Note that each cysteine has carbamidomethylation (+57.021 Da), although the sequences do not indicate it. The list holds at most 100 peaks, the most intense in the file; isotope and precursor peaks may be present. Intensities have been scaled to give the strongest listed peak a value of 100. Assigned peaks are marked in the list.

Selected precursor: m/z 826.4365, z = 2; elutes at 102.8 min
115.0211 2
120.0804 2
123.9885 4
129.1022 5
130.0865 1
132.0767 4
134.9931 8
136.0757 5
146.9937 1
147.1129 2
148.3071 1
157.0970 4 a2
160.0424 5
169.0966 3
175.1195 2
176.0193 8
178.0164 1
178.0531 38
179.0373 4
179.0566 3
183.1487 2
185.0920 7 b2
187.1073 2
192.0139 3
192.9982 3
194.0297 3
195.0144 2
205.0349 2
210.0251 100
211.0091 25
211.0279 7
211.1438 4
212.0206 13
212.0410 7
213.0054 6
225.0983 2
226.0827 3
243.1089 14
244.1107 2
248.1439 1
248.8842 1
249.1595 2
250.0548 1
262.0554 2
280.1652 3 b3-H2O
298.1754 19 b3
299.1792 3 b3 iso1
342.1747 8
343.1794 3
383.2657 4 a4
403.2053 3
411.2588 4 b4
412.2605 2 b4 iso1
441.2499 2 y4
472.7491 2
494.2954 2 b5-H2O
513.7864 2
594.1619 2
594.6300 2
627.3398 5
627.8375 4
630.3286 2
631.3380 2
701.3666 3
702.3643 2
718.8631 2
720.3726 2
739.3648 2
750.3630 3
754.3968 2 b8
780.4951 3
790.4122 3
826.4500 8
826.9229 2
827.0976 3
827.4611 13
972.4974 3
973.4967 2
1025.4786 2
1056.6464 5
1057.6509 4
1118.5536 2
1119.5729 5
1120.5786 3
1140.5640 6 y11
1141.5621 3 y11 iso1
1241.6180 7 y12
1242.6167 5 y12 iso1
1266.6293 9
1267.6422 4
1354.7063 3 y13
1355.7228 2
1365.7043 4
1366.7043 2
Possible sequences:
* SPLLTGNAIQESHSVV (90%)
Modified residues: none
Precursor mass error: +0.5 ppm
Backbone bonds with an ion: 6 of 15
Cleavage: one end was not made by the enzyme

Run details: Source organism: Nicotiana benthamiana. Experimental condition: material: leaves; extract: immunoprecipitation. Enzyme used for proteolysis: trypsin. Acquisition instrument: Q Exactive.